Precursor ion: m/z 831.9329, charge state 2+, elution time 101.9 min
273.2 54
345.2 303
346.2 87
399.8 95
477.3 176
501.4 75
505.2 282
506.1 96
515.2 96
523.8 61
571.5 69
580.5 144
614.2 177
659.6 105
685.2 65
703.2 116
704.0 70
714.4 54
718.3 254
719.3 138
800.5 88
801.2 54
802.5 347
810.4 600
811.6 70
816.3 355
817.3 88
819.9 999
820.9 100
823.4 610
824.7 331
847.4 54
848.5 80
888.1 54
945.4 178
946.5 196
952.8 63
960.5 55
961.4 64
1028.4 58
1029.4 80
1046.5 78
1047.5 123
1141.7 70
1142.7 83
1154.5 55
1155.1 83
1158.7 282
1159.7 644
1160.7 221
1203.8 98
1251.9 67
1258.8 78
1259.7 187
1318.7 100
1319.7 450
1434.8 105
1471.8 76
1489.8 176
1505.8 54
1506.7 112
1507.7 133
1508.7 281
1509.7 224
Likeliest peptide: (tmt)-DC(cam)PTLETLVTER
Confidence in the match: 99%
Could also be: none found
Mods: a TMT 6/10/11-plex tag on the N-terminus and carbamidomethylation on C2 | Elemental formula: C67[13C]4H120N17[15N]O25S | Precursor mass error: +0.9 ppm | Intensity explained: 40% | Bond coverage: 8 of 11 | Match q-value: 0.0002 | From protein: Uncharacterized protein (PAPYR_6597, A0ABQ8UKG7) | Species: Paratrimastix pyriformis | Measured neutral mass: 1661.851 Da | Order not fixed by the main ion series: P3-T4, T10-R12
Identified fragments: 345.2 -> b1, 477.3 -> a2, 505.2 -> b2, 506.1 -> b2 13C, 685.2 -> b4-H2O, 703.2 -> b4, 704.0 -> b4 13C, 718.3 -> y6, 719.3 -> y6 13C, 816.3 -> b5, 817.3 -> b5 13C, 823.4 -> parent-H2O^2, 847.4 -> y7, 945.4 -> b6, 960.5 -> y8, 1028.4 -> b7-H2O, 1029.4 -> b7-NH3, 1046.5 -> b7, 1158.7 -> y10, 1159.7 -> b8, 1160.7 -> b8 13C, 1258.8 -> b9, 1318.7 -> y11

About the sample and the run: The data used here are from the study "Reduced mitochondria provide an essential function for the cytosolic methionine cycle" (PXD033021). The specimen is from Paratrimastix pyriformis. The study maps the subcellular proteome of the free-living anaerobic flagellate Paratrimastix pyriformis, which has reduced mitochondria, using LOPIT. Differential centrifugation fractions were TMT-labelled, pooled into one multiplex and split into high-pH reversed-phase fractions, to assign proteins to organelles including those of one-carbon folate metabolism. Proteins were cut into peptides with trypsin. The mass spectrometer used was Orbitrap Fusion, with CID as the fragmentation method. Fragment tolerance: 0.5 m/z.